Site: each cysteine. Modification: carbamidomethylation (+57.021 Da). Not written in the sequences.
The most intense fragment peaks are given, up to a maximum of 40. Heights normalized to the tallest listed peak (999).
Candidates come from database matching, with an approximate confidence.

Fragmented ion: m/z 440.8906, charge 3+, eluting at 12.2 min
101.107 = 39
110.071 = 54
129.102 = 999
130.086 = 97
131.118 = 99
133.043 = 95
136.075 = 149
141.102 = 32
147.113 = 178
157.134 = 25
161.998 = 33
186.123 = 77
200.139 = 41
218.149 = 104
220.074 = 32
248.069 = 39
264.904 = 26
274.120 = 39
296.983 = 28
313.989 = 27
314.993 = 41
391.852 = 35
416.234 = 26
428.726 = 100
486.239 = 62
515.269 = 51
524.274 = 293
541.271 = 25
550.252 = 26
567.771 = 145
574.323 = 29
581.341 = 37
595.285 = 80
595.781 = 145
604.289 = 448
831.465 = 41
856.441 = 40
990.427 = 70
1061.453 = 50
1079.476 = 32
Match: ICSEEERAKAK
Confidence: 99%
Modified residues: only the fixed ones; Molecular formula: C53H93N17O20S; Calculated mass: 1319.6503 Da; Backbone bonds with an ion: 5 of 10; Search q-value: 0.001; Protein: MICOS complex subunit MIC19 (CHCHD3, Q9NX63); Species: Homo sapiens; Observed mass: 1319.650 Da; Order taken from the database: S3-E4, E5-K9
Fragment assignments:
* 101.11 = immonium K
* 129.10 = y1-H2O
* 130.09 = y1-NH3
* 133.04 = immonium C(cam)
* 147.11 = y1
* 200.14 = y2-H2O
* 218.15 = y2
* 274.12 = b2
* 416.23 = y7++
* 515.27 = y9-H2O++
* 524.27 = y9++
* 595.29 = y10-H2O++
* 595.78 = y10-NH3++
* 604.29 = y10++
* 831.47 = y7

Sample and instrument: The study covers Homo sapiens and Mus musculus. Cleaved with trypsin. Mass spectrometer: Q Exactive.